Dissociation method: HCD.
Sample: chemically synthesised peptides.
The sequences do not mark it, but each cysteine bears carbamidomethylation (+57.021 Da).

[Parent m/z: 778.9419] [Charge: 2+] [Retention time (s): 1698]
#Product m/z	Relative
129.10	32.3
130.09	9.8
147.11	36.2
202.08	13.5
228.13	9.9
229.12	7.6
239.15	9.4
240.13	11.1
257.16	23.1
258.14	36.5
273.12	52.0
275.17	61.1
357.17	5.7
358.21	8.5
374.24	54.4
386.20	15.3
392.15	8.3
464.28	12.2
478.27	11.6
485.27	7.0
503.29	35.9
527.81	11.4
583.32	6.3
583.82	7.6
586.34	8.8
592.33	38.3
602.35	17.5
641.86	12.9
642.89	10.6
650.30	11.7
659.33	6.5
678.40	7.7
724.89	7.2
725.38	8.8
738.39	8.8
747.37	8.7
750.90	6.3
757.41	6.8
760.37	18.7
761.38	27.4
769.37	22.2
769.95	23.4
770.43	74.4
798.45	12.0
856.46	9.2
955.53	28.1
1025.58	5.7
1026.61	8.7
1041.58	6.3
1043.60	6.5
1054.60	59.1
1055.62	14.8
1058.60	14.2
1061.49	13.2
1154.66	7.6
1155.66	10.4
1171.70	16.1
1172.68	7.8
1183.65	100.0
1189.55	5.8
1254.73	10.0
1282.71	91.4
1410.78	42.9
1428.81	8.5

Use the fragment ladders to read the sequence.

The precursor m/z of 778.9419 at charge 2+ translates to a neutral mass of 1555.869 Da.

Beginning at water plus a proton (19.018), read the y ions from the C-terminus:
y1 147.11: +128.09 = K
y2 275.17: +128.06 = Q
y3 374.24: +99.07 = V
y4 503.29: +129.05 = E
y5 602.35: +99.06 = V
y? 1058.60: +456.25 = a gap, left open
y? 1171.70: +113.10 = L/I
Gap from the last y ion to MH+: 385.18 = a gap, left open

b ladder (N-terminus first), start = proton (1.007):
b2 202.08: +201.07 = a gap, perhaps N + S
b3 273.12: +71.04 = A
b4 386.20: +113.08 = L/I
b? 856.46: +470.26 = a gap, left open
b? 955.53: +99.07 = V
b? 1054.60: +99.07 = V
b? 1183.65: +129.05 = E
b? 1282.71: +99.06 = V
b? 1410.78: +128.07 = Q
Step from the final b ion to the whole peptide (MH+ - H2O): 128.09 = K

Given the precursor mass, the b ion at 856.46 and the y ion at 1058.60 break bonds that are 357.18 apart: a gap, left open

Combined: <201.07>ALL<357.18>VVEVQK. These steps give only the mass of each gap. Mass does not tell L from I, so L stands for either.

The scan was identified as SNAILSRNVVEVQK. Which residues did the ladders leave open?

SN weighs 201.075, for the gap of 201.07.
SRN weighs 357.176, for the gap of 357.18.
Its calculated mass is 1555.868 Da, and the precursor gives 1555.869.

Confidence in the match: confident
Peaks accounted for: 147.11 = y1, 275.17 = y2, 374.24 = y3, 503.29 = y4, 602.35 = y5, 1058.60 = y9, 1171.70 = y10, 586.34 = y10^2, 642.89 = y11^2, 678.40 = y12^2, 202.08 = b2, 273.12 = b3, 386.20 = b4, 856.46 = b8, 955.53 = b9, 478.27 = b9^2, 1054.60 = b10, 527.81 = b10^2, 1183.65 = b11, 592.33 = b11^2, 1282.71 = b12, 641.86 = b12^2, 1410.78 = b13, 129.10 = y1-H2O, 130.09 = y1-NH3, 257.16 = y2-H2O, 258.14 = y2-NH3, 485.27 = y4-H2O, 798.45 = y7-NH3, 1041.58 = y9-NH3, 1154.66 = y10-NH3, 583.32 = b11-H2O^2, 583.82 = b11-NH3^2, 358.21 = a4, 1026.61 = a10, 769.95 = precursor-H2O^2, 770.43 = precursor-NH3^2, 228.13 = internal VQ, 229.12 = internal VE, 1155.66 = y10-NH3+i